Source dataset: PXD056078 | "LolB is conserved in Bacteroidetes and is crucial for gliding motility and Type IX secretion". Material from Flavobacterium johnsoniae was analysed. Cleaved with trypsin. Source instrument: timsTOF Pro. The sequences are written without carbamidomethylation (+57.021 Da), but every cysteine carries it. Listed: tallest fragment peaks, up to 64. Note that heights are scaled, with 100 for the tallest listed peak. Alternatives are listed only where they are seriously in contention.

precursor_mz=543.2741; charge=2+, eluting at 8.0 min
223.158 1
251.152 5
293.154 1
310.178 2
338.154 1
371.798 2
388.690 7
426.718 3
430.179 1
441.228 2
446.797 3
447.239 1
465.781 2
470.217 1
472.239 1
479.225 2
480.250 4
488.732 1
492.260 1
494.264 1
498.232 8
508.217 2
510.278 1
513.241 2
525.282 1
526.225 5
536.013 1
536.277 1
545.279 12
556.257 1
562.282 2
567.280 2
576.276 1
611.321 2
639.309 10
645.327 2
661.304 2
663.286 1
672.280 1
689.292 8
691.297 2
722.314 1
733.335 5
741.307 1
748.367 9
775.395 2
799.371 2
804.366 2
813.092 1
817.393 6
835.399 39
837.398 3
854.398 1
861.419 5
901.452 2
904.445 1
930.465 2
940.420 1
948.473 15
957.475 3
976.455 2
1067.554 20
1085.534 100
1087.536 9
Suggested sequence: HISTAEHYK, probability 99%
Modified residues: none
Explained intensity: 30%
Order not shown by the fragments: T4-A5
Marked peaks: 310.178 -> y2 +YK; 447.239 -> y3 +H; 576.276 -> y4 +E; 748.367 -> y6 +TA; 835.399 -> y7 +S; 948.473 -> y8 +I; 251.152 -> b2 +HI; 510.278 -> b5 +STA; 639.309 -> b6 +E; 388.690 -> b7++ +H; 470.217 -> b8++ +Y; 293.154 -> y2-NH3; 817.393 -> y7-H2O; 930.465 -> y8-H2O; 492.260 -> b5-H2O; 223.158 -> a2; 611.321 -> a6